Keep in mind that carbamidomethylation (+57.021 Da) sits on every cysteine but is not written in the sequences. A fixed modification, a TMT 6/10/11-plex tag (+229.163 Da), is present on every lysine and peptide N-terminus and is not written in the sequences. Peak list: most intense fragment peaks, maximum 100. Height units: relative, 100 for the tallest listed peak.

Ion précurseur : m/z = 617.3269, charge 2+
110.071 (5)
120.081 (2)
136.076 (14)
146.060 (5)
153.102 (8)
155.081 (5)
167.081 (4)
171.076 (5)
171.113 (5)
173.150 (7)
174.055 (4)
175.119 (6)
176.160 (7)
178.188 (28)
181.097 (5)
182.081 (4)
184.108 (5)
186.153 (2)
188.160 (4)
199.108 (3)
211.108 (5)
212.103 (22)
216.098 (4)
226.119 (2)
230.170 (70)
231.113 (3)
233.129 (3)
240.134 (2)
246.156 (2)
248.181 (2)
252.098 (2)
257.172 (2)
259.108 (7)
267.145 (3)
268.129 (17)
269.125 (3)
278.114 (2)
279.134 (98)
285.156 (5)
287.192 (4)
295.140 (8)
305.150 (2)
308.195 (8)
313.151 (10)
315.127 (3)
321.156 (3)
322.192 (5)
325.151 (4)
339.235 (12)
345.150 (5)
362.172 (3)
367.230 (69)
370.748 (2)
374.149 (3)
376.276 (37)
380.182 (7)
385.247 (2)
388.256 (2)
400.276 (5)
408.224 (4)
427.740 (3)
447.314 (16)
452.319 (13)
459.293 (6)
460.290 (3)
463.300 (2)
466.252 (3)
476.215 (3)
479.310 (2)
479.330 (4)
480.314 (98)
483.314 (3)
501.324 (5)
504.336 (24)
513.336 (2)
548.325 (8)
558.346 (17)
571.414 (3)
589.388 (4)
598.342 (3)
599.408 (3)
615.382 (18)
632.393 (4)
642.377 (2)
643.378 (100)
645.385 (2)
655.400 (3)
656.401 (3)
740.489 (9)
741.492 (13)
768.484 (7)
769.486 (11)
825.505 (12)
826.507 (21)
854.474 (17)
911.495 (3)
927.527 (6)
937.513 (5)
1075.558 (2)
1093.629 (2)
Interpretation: HLYPNTPY, probability 0.95
Calculated mass: 1232.6393 Da; Mass error: -0.0 ppm; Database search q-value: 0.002; Protein: DNA repair nuclease/redox regulator APEX1 (APEX1, P27695); Observed mass: 1232.639 Da; Residues whose order the peaks leave open: P4-N5
Identified fragments: immonium H (110.07); immonium Y (136.08); internal TP-CO (171.11); internal TP-H2O (181.10); y1 (182.08); internal PN-CO (184.11); internal TP (199.11); internal PN (212.10); internal NT (216.10); tag ion (230.17); y2 (279.13); internal PNT-H2O (295.14); internal PNT (313.15); a1 (339.24); y3-H2O (362.17); b1 (367.23); y3 (380.18); b5++ (427.74); a2 (452.32); y4-H2O (476.22); b2 (480.31); a3 (615.38); b3 (643.38); b5 (854.47); b6-H2O (937.51)

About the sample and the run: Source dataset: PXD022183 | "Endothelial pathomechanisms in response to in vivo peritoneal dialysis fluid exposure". The sample was sourced from Homo sapiens. The proteins were cleaved with trypsin. Acquired on Q Exactive with HCD.